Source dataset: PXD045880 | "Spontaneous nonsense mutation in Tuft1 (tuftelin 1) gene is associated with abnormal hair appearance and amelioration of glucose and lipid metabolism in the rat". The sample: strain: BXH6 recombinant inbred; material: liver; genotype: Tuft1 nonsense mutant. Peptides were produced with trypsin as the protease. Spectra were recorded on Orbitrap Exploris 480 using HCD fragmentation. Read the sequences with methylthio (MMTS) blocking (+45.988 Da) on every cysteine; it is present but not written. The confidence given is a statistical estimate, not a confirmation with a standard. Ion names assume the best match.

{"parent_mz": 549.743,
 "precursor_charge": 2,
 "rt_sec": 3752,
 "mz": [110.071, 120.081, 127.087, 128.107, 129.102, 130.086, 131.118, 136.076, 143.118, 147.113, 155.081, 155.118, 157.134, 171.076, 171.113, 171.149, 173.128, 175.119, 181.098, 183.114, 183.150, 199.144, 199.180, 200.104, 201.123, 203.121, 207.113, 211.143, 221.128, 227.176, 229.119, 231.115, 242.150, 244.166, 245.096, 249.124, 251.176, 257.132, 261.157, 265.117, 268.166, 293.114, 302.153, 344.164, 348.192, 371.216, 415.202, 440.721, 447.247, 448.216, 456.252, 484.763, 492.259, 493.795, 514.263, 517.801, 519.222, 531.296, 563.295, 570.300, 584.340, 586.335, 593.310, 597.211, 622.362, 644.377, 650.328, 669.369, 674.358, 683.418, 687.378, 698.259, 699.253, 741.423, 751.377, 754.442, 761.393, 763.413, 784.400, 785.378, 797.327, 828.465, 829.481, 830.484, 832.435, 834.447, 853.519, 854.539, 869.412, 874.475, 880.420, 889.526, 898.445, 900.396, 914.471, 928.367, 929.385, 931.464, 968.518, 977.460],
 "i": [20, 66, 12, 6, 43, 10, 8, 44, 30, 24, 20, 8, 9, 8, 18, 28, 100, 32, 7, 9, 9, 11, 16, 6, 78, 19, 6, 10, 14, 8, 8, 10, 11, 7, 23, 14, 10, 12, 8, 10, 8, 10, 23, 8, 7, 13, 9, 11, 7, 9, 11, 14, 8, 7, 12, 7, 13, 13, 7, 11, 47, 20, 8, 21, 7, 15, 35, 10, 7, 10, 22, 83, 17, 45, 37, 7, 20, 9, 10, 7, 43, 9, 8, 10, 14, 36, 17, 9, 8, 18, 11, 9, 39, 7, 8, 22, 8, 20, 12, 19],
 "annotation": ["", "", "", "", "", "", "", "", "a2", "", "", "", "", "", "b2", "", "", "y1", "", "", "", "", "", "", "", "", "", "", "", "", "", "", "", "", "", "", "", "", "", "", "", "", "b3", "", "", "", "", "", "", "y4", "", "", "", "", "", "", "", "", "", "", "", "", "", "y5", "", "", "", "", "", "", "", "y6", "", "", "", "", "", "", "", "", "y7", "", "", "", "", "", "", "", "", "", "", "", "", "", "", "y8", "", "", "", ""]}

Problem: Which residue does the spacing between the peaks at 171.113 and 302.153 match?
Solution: Spacing 131.040 -> methionine (M), residue mass 131.040.

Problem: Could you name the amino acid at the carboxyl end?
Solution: R = arginine.

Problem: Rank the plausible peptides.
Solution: GLMVTCGTDR
Probability: 0.99

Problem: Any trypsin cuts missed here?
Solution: Missed sites: 0.

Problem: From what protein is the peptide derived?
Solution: WD repeat and FYVE domain-containing protein 1 (Wdfy1, A0A0G2K3L8), residues 379 to 388.

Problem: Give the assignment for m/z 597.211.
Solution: m/z 597.211 is labelled y5, which refers to the last 5 residues (CGTDR), charge 1+.

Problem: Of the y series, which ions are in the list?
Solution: y1, y4, y5, y6, y7 and y8.